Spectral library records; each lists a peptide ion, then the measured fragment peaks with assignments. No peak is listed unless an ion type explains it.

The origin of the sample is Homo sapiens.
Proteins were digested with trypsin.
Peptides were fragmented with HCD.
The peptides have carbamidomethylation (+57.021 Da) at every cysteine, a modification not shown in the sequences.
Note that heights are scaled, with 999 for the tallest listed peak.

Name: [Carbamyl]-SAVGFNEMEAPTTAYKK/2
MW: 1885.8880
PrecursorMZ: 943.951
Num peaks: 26
129.102 351 y1-H2O
147.113 192 y1
184.072 999 b2-H2O
202.082 411 b2
228.134 133 internal AVG
244.093 164 internal NE
273.156 260 a3
275.208 214 y2
292.165 151 internal YK
301.151 535 b3
358.172 786 b4
371.192 177 internal APTT
438.270 230 y3
448.181 146 internal GFNE
509.308 200 y4
534.256 150 internal PTTAY
610.356 226 y5
662.347 151 internal PTTAYK
808.456 865 y7
879.493 573 y8
1008.536 290 y9
1139.575 408 y10
1268.624 222 y11
1382.661 341 y12
1529.738 115 y13
1586.750 383 y14
P(correct): 0.99